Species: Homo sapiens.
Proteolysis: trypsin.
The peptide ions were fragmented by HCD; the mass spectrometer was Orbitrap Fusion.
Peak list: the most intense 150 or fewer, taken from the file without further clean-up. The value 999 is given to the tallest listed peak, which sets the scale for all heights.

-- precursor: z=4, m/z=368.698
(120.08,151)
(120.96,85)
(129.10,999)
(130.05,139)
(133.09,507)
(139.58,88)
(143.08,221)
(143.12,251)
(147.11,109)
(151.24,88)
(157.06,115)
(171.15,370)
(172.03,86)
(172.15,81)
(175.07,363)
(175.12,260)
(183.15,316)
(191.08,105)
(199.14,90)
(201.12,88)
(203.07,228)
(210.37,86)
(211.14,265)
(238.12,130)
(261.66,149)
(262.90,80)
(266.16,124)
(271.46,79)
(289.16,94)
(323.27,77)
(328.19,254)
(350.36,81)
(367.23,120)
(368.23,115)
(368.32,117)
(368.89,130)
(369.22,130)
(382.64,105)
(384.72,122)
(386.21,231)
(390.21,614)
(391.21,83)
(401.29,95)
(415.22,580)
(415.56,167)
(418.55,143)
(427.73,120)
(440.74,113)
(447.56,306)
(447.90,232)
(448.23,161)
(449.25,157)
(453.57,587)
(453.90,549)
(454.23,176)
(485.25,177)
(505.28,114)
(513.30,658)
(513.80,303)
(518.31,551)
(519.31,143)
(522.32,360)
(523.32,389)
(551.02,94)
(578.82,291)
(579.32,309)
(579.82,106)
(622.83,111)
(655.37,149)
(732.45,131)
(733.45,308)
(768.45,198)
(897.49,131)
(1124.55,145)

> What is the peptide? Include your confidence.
{"LDSMKELHKTNR": 0.99}

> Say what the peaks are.
175.12: y1 | 201.12: a2 | 289.16: y2 | 328.19: y5++ | 384.72: y6++ | 386.21: y9+++ | 390.21: y3 | 391.21: y3 M+1 | 415.22: y10+++ | 415.56: y10+++ M+1 | 449.25: y7++ | 453.57: y11+++ | 453.90: y11+++ M+1 | 454.23: y11+++ M+2 | 513.30: y8++ | 513.80: y8++ M+1 | 518.31: y4 | 519.31: y4 M+1 | 578.82: y9++ | 579.32: y9++ M+1 | 579.82: y9++ M+2 | 655.37: y5 | 768.45: y6 | 897.49: y7

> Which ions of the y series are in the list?
y1, y2, y3, y4, y5, y6, y7, y8, y9, y10 and y11.

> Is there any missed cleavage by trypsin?
2, namely after K5 and K9.